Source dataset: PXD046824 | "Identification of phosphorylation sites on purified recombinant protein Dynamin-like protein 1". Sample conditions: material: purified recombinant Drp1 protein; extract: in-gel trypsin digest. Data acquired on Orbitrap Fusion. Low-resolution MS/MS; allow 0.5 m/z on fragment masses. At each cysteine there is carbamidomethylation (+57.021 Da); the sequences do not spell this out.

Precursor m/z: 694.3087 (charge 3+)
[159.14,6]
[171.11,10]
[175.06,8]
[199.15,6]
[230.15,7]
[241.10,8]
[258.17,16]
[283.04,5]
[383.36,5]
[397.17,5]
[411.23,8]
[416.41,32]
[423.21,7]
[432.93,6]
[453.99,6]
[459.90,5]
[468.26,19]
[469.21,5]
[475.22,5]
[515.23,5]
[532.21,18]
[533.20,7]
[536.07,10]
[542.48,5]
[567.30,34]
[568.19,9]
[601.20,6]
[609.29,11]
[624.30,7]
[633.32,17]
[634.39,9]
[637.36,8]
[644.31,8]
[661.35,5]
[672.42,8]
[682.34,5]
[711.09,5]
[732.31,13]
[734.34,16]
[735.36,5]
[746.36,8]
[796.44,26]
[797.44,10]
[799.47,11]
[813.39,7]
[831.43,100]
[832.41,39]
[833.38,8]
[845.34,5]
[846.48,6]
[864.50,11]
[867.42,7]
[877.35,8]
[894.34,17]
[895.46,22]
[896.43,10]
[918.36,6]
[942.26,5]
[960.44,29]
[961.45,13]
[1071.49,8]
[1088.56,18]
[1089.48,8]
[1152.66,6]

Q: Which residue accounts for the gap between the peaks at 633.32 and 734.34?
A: With a residue mass of 101.05, threonine (T) matches the gap of 101.02.

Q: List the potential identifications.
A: VAS(ph)GGGGVGDGVQEPTTGNWR, 0.99

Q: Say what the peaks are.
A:
  175.06 y1
  475.22 y3
  532.21 y4
  633.32 y5
  734.34 y6
  831.43 y7
  416.41 y7²⁺
  960.44 y8
  1088.56 y9
  171.11 b2
  894.34 b11
  515.23 y4-NH3
  813.39 y7-H2O
  1071.49 y9-NH3
  411.23 b6-H3PO4
  468.26 b7-H3PO4
  567.30 b8-H3PO4
  624.30 b9-H3PO4
  796.44 b11-H3PO4
  895.46 b12-H3PO4
  1152.66 b14-H3PO4
  159.14 imm. W
  469.21 b7-H3PO4 M+1
  533.20 y4 M+1
  568.19 b8-H3PO4 M+1
  634.39 y5 M+1
  735.36 y6 M+1
  797.44 b11-H3PO4 M+1
  832.41 y7 M+1
  896.43 b12-H3PO4 M+1
  961.45 y8 M+1
  1089.48 y9 M+1

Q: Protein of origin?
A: Dynamin-1-like protein (DNM1L, O00429), residues 570 to 590.